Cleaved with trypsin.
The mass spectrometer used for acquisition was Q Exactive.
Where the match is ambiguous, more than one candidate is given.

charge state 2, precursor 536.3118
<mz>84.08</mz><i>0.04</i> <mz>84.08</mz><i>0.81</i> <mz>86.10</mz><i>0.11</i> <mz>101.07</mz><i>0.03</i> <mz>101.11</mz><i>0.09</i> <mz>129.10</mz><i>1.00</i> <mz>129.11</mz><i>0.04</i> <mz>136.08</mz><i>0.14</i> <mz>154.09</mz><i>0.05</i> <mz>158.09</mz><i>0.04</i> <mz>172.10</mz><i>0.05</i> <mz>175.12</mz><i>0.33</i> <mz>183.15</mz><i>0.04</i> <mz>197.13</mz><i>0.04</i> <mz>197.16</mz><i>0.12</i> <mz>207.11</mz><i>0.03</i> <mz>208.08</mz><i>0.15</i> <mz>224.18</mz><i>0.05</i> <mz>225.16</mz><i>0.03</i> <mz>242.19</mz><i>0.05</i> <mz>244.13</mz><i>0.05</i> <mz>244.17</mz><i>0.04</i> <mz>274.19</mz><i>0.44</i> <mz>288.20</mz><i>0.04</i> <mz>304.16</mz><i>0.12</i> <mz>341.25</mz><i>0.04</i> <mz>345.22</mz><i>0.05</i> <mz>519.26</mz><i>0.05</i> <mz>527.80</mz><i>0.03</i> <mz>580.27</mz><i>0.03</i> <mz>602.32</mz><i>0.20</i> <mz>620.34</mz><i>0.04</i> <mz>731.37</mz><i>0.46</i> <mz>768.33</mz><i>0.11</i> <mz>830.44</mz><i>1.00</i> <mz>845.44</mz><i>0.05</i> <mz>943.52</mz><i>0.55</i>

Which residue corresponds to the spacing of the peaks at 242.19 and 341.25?
For a gap of 99.06, the match is valine (V), with residue mass 99.07.

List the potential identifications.
KLVEQEAVR
Chance of being right: 0.99
Lower-ranked matches: -

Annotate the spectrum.
- imm K-NH3, 84.08
- imm L/I, 86.10
- imm Q, 101.07
- a1, 101.11
- imm R, 129.11
- y1-NH3, 158.09
- y1, 175.12
- b2-H2O, 224.18
- b2-NH3, 225.16
- b2, 242.19
- y2, 274.19
- b3, 341.25
- y3, 345.22
- p-NH3 2+, 527.80
- y5, 602.32
- y6, 731.37
- y7, 830.44
- y8, 943.52